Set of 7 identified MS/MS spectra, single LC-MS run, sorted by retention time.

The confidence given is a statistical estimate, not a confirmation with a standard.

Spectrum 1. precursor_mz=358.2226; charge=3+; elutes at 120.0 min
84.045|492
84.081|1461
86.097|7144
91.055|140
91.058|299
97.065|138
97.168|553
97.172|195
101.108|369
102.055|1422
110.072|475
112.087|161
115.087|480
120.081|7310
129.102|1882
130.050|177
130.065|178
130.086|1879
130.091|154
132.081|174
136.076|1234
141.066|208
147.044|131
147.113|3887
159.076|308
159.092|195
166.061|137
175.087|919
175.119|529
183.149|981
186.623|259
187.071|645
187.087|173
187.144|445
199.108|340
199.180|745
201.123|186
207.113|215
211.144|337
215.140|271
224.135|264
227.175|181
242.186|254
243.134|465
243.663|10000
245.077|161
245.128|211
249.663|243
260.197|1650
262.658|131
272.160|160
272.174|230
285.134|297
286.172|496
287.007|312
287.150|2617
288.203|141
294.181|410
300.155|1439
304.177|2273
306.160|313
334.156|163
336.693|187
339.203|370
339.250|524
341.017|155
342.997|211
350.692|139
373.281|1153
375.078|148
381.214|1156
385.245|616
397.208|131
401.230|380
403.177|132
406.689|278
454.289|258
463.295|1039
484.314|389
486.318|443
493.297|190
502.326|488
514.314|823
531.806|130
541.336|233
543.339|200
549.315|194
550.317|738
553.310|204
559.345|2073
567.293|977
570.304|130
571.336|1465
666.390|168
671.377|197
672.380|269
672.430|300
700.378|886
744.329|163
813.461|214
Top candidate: FRPLGELIK
Estimated confidence: 99%
Elemental formula: C51H85N13O12; Mass error: +1.8 ppm; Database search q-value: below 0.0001; Species: Drosophila melanogaster
Ions assigned:
147.113: y1
260.197: y2
373.281: y3
187.144: y3^2
502.326: y4
559.345: y5
672.430: y6
385.245: y7^2
463.295: y8^2
304.177: b2
401.230: b3
514.314: b4
571.336: b5
286.172: b5^2
700.378: b6
350.692: b6^2
813.461: b7
129.102: y1-18
130.086: y1-17
242.186: y2-18
484.314: y4-18
541.336: y5-18
454.289: y8-18^2
287.150: b2-17
486.318: a4
543.339: a5
672.380: a6
159.076: int GE-28
183.149: int PL-28
187.071: int GE
199.180: int LI-28
211.144: int PL
215.140: int EL-28
227.175: int LI
243.134: int EL
300.155: int LGE
397.208: int PLGE
84.045: immonium E-18
84.081: immonium K-17
86.097: immonium L/I
101.108: immonium K
102.055: immonium E
112.087: immonium R-17
120.081: immonium F

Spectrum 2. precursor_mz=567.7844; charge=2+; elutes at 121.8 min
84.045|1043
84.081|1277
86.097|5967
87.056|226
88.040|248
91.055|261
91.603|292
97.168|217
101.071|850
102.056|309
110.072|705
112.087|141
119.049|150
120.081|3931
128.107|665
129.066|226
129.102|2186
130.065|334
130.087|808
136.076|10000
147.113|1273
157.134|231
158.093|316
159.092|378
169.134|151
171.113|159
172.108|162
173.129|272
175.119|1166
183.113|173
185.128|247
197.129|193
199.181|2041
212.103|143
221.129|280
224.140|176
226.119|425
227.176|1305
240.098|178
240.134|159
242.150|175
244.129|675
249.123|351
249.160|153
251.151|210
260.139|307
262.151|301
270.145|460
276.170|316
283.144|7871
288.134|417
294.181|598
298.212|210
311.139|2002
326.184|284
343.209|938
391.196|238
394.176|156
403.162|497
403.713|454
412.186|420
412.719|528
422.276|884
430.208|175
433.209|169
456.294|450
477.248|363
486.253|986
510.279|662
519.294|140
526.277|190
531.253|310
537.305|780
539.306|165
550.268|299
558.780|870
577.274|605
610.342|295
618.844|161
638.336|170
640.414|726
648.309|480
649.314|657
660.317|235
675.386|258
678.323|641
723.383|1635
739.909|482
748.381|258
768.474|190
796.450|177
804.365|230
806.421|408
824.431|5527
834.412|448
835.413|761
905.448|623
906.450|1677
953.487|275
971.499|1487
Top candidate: YFTWDKFK
Estimated confidence: 99%
Elemental formula: C58H75N11O13; Mass error: -0.3 ppm; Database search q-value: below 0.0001; Species: Drosophila melanogaster
Ions assigned:
147.113: y1
294.181: y2
422.276: y3
537.305: y4
723.383: y5
824.431: y6
412.719: y6^2
971.499: y7
486.253: y7^2
311.139: b2
412.186: b3
129.102: y1-18
130.087: y1-17
276.170: y2-18
519.294: y4-18
806.421: y6-18
403.713: y6-18^2
953.487: y7-18
477.248: y7-18^2
394.176: b3-18
283.144: a2
558.780: precursor-18^2
221.129: int FT-28
244.129: int DK
249.123: int FT
260.139: int TW-28
288.134: int TW
391.196: int DKF
403.162: int TWD
430.208: int WDK
531.253: int TWDK
577.274: int WDKF
84.081: immonium K-17
88.040: immonium D
120.081: immonium F
136.076: immonium Y
159.092: immonium W

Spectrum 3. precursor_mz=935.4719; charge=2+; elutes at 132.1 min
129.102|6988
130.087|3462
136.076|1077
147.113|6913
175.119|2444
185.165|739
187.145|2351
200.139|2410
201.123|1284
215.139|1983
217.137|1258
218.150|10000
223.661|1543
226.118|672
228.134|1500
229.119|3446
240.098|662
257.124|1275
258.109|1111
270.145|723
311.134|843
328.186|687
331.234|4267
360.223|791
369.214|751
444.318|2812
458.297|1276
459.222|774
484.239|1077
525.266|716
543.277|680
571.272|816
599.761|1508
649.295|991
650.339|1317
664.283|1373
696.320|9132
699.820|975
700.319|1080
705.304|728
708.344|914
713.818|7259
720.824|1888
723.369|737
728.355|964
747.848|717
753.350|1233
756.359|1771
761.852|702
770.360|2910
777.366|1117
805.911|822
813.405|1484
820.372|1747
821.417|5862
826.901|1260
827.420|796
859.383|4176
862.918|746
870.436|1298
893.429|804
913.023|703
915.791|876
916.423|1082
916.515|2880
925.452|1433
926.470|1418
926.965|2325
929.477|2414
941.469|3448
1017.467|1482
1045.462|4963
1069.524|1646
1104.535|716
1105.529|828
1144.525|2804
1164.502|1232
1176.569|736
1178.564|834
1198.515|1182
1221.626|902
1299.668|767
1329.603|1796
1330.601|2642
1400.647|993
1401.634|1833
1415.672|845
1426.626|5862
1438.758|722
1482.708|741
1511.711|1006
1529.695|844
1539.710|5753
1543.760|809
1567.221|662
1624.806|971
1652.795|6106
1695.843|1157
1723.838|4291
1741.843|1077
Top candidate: VEVGADRVDQC(+125.05)ELLAK
Estimated confidence: 99%
Elemental formula: C79H132N22O28S; Mass error: -0.5 ppm; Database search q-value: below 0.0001; Species: Drosophila melanogaster
Ions assigned:
147.113: y1
218.150: y2
331.234: y3
444.318: y4
929.477: y7
1299.668: y10
650.339: y10^2
821.417: y14^2
229.119: b2
328.186: b3
571.272: b6
941.469: b9
1069.524: b10
649.295: b11^2
1426.626: b12
713.818: b12^2
1539.710: b13
770.360: b13^2
1652.795: b14
826.901: b14^2
1723.838: b15
129.102: y1-18
130.087: y1-17
200.139: y2-18
1624.806: y14-17
705.304: b12-17^2
761.852: b13-17^2
201.123: a2
543.277: a6
1511.711: a13
1695.843: a15
926.470: precursor-18^2
926.965: precursor-17^2
228.134: int VGA

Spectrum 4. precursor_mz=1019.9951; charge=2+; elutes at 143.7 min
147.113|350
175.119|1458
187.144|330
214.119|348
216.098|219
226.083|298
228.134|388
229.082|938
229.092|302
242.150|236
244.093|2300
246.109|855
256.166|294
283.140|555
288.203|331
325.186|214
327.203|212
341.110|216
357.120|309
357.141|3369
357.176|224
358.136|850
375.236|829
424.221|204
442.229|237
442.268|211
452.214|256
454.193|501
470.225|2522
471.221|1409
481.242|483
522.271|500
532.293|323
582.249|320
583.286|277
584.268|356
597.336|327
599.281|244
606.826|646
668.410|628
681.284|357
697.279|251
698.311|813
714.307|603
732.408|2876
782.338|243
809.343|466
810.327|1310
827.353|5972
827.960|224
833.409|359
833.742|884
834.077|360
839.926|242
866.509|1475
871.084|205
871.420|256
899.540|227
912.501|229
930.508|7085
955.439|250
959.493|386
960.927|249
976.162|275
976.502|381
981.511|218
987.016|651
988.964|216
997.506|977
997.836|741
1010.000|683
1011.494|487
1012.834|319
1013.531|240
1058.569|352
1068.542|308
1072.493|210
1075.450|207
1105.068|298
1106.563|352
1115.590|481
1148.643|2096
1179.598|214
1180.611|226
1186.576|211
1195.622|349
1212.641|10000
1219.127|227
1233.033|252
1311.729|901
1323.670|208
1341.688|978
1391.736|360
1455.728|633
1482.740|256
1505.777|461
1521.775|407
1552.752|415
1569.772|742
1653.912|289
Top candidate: (+42.01)-ADQLNNEPGQPTPLM(+15.99)SIR
Estimated confidence: 99%
Elemental formula: C85H139N25O31S; Mass error: -1.6 ppm; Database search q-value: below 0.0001; Species: Drosophila melanogaster
Ions assigned:
175.119: y1
288.203: y2
375.236: y3
522.271: y4
732.408: y6
930.508: y8
1058.569: y9
1115.590: y10
1212.641: y11
606.826: y11^2
1341.688: y12
1455.728: y13
1569.772: y14
229.082: b2
357.141: b3
470.225: b4
584.268: b5
698.311: b6
827.353: b7
668.410: y6-64
866.509: y8-64
912.501: y8-18
1148.643: y11-64
1195.622: y11-17
1323.670: y12-18
1391.736: y13-64
1505.777: y14-64
1552.752: y14-17
452.214: b4-18
681.284: b6-17
809.343: b7-18
810.327: b7-17
442.229: a4
216.098: int DQ-28
228.134: int LN
229.092: int NN
242.150: int QL
244.093: int DQ
283.140: int PGQ
357.176: int DQL
358.136: int NNE
424.221: int QPTP
471.221: int DQLN
481.242: int PGQPT

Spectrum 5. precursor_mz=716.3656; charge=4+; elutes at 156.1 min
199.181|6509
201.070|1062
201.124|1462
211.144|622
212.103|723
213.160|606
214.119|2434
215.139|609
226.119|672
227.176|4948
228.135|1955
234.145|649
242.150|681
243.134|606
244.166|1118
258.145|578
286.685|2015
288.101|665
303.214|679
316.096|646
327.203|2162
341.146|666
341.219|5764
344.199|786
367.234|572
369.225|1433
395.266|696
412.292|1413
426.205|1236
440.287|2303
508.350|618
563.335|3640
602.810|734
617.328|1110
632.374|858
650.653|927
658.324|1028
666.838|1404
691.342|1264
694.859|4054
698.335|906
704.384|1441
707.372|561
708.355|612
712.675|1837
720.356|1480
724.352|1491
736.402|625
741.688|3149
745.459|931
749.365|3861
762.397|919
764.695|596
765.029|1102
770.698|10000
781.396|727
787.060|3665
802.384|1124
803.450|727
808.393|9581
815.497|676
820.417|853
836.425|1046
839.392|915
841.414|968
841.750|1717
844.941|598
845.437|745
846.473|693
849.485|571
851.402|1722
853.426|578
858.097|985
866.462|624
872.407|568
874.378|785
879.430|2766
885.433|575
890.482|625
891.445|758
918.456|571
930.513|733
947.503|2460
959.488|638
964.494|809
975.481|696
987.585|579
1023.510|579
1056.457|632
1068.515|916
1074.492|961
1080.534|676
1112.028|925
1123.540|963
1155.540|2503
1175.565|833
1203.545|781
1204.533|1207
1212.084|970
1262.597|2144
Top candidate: LLNVISSGENM(+15.99)LKDQPFASDDIRQR
Estimated confidence: 99%
Elemental formula: C121H200N36O42S; Mass error: -0.3 ppm; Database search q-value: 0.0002; Species: Drosophila melanogaster
Ions assigned:
286.685: y4^2
344.199: y5^2
602.810: y10^2
666.838: y11^2
724.352: y12^2
844.941: y14^2
918.456: y15^2
975.481: y16^2
650.653: y16^3
1068.515: y18^2
712.675: y18^3
1112.028: y19^2
741.688: y19^3
1155.540: y20^2
770.698: y20^3
1212.084: y21^2
808.393: y21^3
841.414: y22^3
879.430: y23^3
227.176: b2
341.219: b3
440.287: b4
658.324: y11-17^2
836.425: y14-17^2
1123.540: y20-64^2
199.181: a2
412.292: a4
201.124: int IS
213.160: int VI
214.119: int NV
226.119: int QP
228.135: int LN
327.203: int LNV
341.146: int DQP
841.750: y22^3 M+1
845.437: y14^2 M+1

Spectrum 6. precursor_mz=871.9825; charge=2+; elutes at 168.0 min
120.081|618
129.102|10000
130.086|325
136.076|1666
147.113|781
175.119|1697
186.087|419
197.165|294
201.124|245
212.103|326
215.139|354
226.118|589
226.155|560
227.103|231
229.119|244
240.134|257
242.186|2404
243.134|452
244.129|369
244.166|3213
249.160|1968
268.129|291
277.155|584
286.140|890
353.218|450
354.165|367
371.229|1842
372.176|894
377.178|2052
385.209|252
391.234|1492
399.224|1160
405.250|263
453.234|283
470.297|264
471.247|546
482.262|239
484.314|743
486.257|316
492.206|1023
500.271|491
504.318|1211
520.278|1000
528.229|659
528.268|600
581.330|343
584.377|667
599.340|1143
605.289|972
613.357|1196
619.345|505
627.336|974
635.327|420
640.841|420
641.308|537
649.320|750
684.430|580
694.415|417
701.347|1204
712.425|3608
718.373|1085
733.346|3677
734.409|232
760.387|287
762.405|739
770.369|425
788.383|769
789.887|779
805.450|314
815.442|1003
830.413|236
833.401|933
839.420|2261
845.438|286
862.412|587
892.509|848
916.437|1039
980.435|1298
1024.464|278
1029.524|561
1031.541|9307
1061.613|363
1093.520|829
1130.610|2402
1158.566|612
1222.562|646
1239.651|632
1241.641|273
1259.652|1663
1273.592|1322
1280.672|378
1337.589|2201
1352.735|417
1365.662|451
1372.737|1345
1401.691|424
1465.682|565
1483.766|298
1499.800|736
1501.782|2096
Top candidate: IKELEVPESVDIFPK
Estimated confidence: 99%
Elemental formula: C81H131N17O25; Mass error: +0.1 ppm; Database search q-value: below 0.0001; Species: Drosophila melanogaster
Ions assigned:
147.113: y1
244.166: y2
391.234: y3
504.318: y4
619.345: y5
805.450: y7
1031.541: y9
1130.610: y10
1259.652: y11
1372.737: y12
1501.782: y13
815.442: y14^2
242.186: b2
371.229: b3
484.314: b4
613.357: b5
712.425: b6
1239.651: b11
1352.735: b12
1499.800: b13
129.102: y1-18
130.086: y1-17
226.155: y2-18
1241.641: y11-18
1483.766: y13-18
353.218: b3-18
694.415: b6-18
684.430: a6
354.165: int ELE-18
372.176: int ELE
471.247: int ELEV
500.271: int KELE
528.229: int PESVD
120.081: immonium F
Apparently also in the isolation window: YLKDEIM(+15.99)DIIDSDR, 2+, precursor 871.42. Ions: y1 175.119, b2 277.155, y3 377.178, b3 405.250, y4 492.206, b4 520.278, y5 605.289, b5 649.320, y6 718.373, b6 762.405, y7 833.401, y8 980.435, b8 1024.464, y9 1093.520, y10 1222.562, y11 1337.589, b11 1365.662, y12 1465.682

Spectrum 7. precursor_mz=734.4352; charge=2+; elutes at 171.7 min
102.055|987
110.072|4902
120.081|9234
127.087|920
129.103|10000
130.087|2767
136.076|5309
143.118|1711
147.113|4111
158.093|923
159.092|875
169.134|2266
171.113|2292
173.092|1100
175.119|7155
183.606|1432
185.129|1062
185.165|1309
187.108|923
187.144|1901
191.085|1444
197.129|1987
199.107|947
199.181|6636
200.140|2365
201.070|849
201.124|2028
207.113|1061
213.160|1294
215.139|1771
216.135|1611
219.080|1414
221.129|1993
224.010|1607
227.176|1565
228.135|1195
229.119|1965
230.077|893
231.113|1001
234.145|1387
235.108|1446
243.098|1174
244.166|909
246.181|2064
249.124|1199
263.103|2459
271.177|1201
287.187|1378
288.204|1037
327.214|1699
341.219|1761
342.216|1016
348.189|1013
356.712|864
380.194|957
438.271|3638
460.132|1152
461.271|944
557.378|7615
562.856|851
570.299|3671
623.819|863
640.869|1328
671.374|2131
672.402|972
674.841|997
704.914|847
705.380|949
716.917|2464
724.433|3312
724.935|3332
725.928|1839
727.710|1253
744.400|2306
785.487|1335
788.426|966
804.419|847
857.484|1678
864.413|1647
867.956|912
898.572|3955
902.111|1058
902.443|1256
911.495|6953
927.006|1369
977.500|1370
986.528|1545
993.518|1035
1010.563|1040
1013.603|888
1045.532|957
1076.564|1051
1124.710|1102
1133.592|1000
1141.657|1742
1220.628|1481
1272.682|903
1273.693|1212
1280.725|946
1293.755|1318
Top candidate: GLRQDLIDVVALR
Estimated confidence: 99%
Elemental formula: C64H114N20O19; Mass error: -0.7 ppm; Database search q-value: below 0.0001
Ions assigned:
175.119: y1
288.204: y2
557.378: y5
672.402: y6
785.487: y7
898.572: y8
1013.603: y9
1141.657: y10
171.113: b2
327.214: b3
570.299: b5
911.495: b8
1010.563: b9
1293.755: b12
158.093: y1-17
271.177: y2-17
342.216: y3-17
1280.725: y11-17
640.869: y11-17^2
143.118: a2
725.928: precursor-17^2
Apparently also in the isolation window: FTSFELNVNELR, 2+, precursor 734.88. Ions: b2 249.124, y6 744.400, y7 857.484, y8 986.528, y9 1133.592, y10 1220.628

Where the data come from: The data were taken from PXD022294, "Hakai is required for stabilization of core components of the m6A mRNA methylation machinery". Taxonomy: Drosophila melanogaster. Sample conditions: strain: S2R+; material: cells; genotype: control knockdown (lacZ dsRNA). Proteolytic enzyme: trypsin. MS2 spectra: HCD, acquired on Q Exactive Plus.